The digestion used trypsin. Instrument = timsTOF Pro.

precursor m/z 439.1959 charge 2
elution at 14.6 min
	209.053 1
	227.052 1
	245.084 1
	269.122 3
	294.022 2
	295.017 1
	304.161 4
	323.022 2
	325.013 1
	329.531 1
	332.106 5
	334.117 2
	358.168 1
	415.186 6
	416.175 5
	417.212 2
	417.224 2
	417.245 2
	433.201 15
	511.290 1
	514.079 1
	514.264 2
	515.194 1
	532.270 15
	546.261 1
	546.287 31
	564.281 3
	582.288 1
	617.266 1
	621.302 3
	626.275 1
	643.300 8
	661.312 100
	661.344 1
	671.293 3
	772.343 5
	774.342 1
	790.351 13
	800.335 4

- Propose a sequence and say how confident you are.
  - SEDLERE, 0.99

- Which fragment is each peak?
  304.161 y(2); 332.106 b(3); 415.186 y(3)-H2O; 416.175 y(3)-NH3; 433.201 y(3); 546.287 y(4); 643.300 y(5)-H2O; 661.312 y(5); 772.343 y(6)-H2O; 790.351 y(6)

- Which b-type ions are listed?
  b3.